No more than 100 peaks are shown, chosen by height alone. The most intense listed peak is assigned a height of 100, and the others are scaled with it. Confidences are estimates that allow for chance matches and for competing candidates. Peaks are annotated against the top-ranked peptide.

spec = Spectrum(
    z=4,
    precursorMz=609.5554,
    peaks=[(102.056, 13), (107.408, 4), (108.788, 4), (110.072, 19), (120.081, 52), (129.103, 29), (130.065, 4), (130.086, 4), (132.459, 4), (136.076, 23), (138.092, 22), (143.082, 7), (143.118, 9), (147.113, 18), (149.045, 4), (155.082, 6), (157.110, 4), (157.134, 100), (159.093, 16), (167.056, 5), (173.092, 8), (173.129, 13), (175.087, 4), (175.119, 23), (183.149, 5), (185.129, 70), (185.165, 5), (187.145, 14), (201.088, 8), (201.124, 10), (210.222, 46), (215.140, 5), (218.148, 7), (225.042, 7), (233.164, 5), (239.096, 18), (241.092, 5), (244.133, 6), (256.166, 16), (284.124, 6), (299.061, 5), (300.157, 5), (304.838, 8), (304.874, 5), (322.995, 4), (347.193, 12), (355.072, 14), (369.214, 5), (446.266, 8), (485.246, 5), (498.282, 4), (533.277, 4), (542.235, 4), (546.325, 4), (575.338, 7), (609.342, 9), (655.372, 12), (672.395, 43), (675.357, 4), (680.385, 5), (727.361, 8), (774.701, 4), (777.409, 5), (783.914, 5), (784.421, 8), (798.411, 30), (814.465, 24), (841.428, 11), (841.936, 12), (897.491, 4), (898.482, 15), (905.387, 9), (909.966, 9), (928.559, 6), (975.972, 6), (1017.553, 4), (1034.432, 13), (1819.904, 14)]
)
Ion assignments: 102.06 is imm E, 110.07 is imm H, 120.08 is imm F, 136.08 is imm Y, 143.08 is int(AA), 155.08 is int(AT-H2O), 157.11 is y1-H2O, 157.13 is a2, 159.09 is imm W, 173.09 is int(AT), 175.12 is y1, 185.13 is b2, 201.09 is int(AE), 256.17 is b3, 300.16 is int(AEV), 498.28 is int(PPFR), 575.34 is y4, 655.37 is y5-NH3, 672.40 is y5, 727.36 is y17^3, 774.70 is y19^3, 783.91 is y12^2, 784.42 is y12^2 iso1, 841.43 is y13^2, 841.94 is y13^2 iso1, 909.97 is y14^2
Matches:
  IAATEMHDYWFAEVVPPFRR, 90%
Mods: none | Elemental formula: C114H163N29O29S | Calculated monoisotopic mass: 2434.1892 Da | Matched intensity: 50% | Neutral mass: 2434.192 Da

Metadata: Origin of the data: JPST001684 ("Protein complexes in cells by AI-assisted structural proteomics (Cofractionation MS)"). The sample comes from Bacillus subtilis subsp. subtilis str. 168. Experimental condition: strain: 168. Digestion of the proteins employed trypsin. The mass spectrometer used for acquisition was Q Exactive.